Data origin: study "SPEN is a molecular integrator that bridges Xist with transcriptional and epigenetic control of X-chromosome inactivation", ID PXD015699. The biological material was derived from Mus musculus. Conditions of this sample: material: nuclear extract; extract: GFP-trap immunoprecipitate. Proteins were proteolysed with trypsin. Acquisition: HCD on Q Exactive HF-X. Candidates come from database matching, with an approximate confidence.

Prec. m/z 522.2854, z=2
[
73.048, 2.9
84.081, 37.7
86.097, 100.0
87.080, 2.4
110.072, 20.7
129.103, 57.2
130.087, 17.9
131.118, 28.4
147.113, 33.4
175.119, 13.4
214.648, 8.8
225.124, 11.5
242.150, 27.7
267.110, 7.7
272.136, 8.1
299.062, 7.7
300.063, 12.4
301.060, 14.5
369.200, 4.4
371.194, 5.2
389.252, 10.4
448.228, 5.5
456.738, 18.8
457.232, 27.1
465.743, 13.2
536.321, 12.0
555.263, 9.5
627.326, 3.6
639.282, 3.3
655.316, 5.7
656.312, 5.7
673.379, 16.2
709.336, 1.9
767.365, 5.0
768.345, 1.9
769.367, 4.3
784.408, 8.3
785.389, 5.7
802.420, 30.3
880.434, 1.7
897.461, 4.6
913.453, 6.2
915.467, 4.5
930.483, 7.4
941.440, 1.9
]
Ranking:
  IQEHFNKK: 0.99
PTMs: none
Chemical formula: C47H74N14O13
Mass error: +0.3 ppm
Share of listed intensity explained: 78%
Cleavages seen: 7 of 7
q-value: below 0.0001
Neutral mass: 1042.556 Da
Order not fixed by the main ion series: none
Interpreted peaks: 84.081 [K-NH3 immonium]; 86.097 [L/I immonium]; 110.072 [H immonium]; 129.103 [y1-H2O]; 130.087 [y1-NH3]; 147.113 [y1]; 225.124 [b2-NH3]; 242.150 [b2]; 267.110 [internal EH]; 371.194 [b3]; 389.252 [y3]; 456.738 [y7-H2O++]; 457.232 [y7-NH3++]; 465.743 [y7++]; 536.321 [y4]; 627.326 [a5]; 655.316 [b5]; 673.379 [y5]; 769.367 [b6]; 784.408 [y6-H2O]; 785.389 [y6-NH3]; 802.420 [y6]; 880.434 [b7-NH3]; 897.461 [b7]; 913.453 [y7-NH3]; 930.483 [y7]